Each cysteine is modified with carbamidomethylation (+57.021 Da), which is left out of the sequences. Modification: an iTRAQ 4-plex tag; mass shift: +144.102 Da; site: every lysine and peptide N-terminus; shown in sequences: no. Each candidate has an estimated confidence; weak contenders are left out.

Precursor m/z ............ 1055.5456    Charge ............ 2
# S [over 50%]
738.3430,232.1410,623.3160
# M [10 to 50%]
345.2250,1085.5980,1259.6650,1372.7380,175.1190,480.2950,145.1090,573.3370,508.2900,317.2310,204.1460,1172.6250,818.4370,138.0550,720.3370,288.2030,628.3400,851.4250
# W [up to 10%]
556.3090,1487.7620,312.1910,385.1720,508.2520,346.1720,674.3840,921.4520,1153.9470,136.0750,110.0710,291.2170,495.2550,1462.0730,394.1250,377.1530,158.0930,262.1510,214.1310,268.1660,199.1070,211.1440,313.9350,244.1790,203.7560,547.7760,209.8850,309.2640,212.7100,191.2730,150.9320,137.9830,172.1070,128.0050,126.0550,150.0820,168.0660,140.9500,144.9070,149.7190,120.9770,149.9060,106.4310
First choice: SIYDDISSPGLGSTPLTSR (firm, 99%)
Molecular formula: C88[13C]3H148N23[15N]O33 | Backbone bonds with an ion: 13 of 18 | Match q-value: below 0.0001 | Species: Mus musculus | Neutral mass: 2109.077 Da | Order not fixed by the main ion series: P9-L11, G12-S13, P15-T17
Labelled peaks:
* 136.0750 = immonium Y
* 145.1090 = whole tag
* 158.0930 = y1-NH3
* 175.1190 = y1
* 199.1070 = internal-TP
* 204.1460 = a1
* 211.1440 = internal-PL
* 232.1410 = b1
* 262.1510 = y2
* 268.1660 = internal-PGL
* 312.1910 = internal-TPL
* 317.2310 = a2
* 345.2250 = b2
* 346.1720 = y3-NH3
* 394.1250 = internal-YDD
* 480.2950 = a3
* 508.2900 = b3
* 556.3090 = y5-NH3
* 573.3370 = y5
* 623.3160 = b4
* 674.3840 = y6
* 720.3370 = b5-H2O
* 738.3430 = b5
* 818.4370 = y8
* 851.4250 = b6
* 1085.5980 = y11
* 1172.6250 = y12
* 1259.6650 = y13
* 1372.7380 = y14
* 1487.7620 = y15

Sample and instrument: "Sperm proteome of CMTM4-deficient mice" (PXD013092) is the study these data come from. Biological source: Mus musculus. Recorded for this sample: material: sperm; itraq mix: Cmtm4 knockout and wild type. Proteins were proteolysed with trypsin. Acquisition instrument: Q Exactive.